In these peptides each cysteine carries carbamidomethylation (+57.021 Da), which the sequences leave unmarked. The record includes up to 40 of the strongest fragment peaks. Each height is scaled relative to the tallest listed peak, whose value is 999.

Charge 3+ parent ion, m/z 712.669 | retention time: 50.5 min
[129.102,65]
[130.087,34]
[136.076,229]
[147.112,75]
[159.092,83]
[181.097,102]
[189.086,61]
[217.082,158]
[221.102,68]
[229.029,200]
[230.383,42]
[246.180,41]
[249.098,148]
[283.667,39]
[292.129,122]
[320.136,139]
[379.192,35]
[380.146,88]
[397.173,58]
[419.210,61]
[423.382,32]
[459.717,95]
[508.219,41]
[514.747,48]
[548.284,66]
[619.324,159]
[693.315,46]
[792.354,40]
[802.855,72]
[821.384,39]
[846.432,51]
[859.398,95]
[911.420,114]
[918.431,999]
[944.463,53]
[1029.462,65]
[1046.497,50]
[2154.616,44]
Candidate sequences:
* [Gln->pyro-Glu]-QHAVINYDQDRDEHWVK: probable
Modifications: cyclisation to pyroglutamate on the N-terminus | Explained intensity: 30% | Bonds covered: 6 of 16 | Protein match: Centrosomal protein of 170 kDa protein B (CEP170B, Q9Y4F5) | Location: 42-58 | Organism: Homo sapiens | Measured neutral mass: 2134.985 Da | Order not shown by the fragments: Q1-H2, N6-W15
Fragment assignments: imm(Y) (136.076) | b2 (249.098) | b3 (320.136) | y13++ (859.398) | imm(W) (159.092) | y1 (147.112) | y12++ (802.855) | a2 (221.102) | y1-H2O (129.102) | b4 (419.210) | y15++ (944.463) | y2 (246.180) | b7-NH3 (792.354) | y1-NH3 (130.087)

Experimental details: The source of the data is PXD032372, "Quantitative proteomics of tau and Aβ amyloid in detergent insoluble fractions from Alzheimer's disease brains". organism=Homo sapiens. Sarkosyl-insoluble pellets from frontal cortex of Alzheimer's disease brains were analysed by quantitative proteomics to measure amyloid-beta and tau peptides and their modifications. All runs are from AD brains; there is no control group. Enzyme: trypsin. Spectra were recorded on Orbitrap Eclipse using HCD fragmentation.